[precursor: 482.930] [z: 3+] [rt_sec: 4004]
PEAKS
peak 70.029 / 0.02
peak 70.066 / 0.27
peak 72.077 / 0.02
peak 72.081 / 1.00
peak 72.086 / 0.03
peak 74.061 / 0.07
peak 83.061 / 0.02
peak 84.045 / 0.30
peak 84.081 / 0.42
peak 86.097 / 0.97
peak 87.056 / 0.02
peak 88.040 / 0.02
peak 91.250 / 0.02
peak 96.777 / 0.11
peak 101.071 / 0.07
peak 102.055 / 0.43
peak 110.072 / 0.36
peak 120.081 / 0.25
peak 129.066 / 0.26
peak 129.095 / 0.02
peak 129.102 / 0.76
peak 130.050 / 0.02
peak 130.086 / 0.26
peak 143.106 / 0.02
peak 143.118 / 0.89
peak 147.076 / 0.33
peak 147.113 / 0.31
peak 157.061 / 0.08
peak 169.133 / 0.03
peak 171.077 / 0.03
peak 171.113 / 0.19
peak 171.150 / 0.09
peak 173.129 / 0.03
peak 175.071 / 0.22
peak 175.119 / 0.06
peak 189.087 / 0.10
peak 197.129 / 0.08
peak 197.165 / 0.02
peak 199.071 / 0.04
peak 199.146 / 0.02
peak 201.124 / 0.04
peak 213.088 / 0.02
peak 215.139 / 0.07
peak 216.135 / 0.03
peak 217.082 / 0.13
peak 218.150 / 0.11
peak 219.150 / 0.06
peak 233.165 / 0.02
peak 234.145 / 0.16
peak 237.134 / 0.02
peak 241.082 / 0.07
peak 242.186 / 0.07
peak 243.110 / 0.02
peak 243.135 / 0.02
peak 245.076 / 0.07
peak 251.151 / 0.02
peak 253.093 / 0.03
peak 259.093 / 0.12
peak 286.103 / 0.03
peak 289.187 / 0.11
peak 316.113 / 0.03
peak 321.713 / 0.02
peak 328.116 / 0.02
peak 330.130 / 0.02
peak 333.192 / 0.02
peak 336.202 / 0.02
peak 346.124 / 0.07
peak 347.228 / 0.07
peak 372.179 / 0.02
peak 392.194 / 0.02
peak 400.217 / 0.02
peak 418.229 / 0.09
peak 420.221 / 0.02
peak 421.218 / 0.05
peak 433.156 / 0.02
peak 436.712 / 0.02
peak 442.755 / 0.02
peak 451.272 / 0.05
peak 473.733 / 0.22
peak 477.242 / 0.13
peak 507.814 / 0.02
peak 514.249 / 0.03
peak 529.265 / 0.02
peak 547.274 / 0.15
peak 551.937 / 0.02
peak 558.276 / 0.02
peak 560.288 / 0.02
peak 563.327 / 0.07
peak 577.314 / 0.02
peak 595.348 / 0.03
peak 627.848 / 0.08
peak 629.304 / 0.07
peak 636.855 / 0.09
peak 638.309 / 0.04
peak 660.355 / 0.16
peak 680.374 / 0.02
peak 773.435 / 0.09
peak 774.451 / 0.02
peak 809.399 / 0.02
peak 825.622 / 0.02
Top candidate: SSEEIKILEEAAK
Confidence: fairly high
Mods: none
Elemental formula: C62H107N15O24
Cleavages seen: 11 of 12
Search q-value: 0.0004
Protein: Uncharacterized peptidase YqhT (yqhT, P54518)
Taxon: Bacillus subtilis
Measured neutral mass: 1445.768 Da
Residues the ladder does not order: none
Fragment matches:
mz,ion
147.113,y1
74.061,y1++
218.150,y2
289.187,y3
418.229,y4
547.274,y5
660.355,y6
773.435,y7
451.272,y8++
507.814,y9++
636.855,y11++
680.374,y12++
175.071,b2
433.156,b4
129.102,y1-H2O
130.086,y1-NH3
201.124,y2-NH3
400.217,y4-H2O
529.265,y5-H2O
442.755,y8-NH3++
563.327,y10-H2O++
627.848,y11-H2O++
157.061,b2-H2O
286.103,b3-H2O
147.076,a2
328.116,int(SEE-H2O)
330.130,int(EEA)
346.124,int(SEE)
372.179,int(EEI)
84.045,immonium E-H2O
84.081,immonium K-NH3
86.097,immonium L/I
102.055,immonium E

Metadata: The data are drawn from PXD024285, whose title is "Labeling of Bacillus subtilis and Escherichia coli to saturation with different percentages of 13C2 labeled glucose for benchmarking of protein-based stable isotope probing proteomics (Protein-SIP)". Species in the dataset: Escherichia coli and Bacillus subtilis subsp. subtilis 6051-HGW. Sample details: strain: ATCC 6051; material: cells; medium: Bacillus minimal medium with glucose; treatment: glucose-2-13C labeling; dose: 0% 13C2 glucose (natural abundance). Protein digestion was performed with trypsin. MS/MS on Q Exactive Plus, fragmentation by HCD.